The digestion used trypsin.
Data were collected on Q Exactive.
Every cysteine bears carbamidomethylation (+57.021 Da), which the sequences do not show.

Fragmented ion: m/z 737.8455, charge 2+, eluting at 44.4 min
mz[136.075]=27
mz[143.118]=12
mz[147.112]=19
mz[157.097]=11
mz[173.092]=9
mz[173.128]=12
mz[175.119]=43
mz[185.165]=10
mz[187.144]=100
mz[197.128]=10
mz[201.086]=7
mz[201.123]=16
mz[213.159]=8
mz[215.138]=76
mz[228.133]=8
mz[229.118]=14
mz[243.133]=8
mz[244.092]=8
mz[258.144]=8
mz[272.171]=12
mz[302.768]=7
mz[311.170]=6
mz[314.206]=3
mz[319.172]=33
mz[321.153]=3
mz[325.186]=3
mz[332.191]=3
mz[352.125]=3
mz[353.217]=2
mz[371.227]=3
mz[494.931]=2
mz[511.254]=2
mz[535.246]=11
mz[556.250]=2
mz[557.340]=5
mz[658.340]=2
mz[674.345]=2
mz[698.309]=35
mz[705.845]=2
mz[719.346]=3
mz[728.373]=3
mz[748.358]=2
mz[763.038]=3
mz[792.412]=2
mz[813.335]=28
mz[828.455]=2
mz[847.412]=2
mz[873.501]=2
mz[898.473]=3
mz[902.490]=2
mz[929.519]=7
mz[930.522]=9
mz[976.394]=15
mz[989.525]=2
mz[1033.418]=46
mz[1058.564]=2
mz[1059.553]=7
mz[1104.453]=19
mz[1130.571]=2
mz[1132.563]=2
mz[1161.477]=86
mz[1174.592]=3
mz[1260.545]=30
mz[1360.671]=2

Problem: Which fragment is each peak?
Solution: 175.12 y1, 319.17 y3, 535.25 y5, 698.31 y6, 813.34 y7, 976.39 y8, 1033.42 y9, 1104.45 y10, 1161.48 y11, 1260.55 y12, 215.14 b2, 314.21 b3, 371.23 b4, 197.13 b2-H2O, 353.22 b4-H2O, 187.14 a2, 157.10 internal-VG, 185.17 internal-LV-CO, 213.16 internal-LV, 228.13 internal-VGA, 136.08 imm(Y)

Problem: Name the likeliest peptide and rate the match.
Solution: TLVGAGYDYTDGSR, probability 99%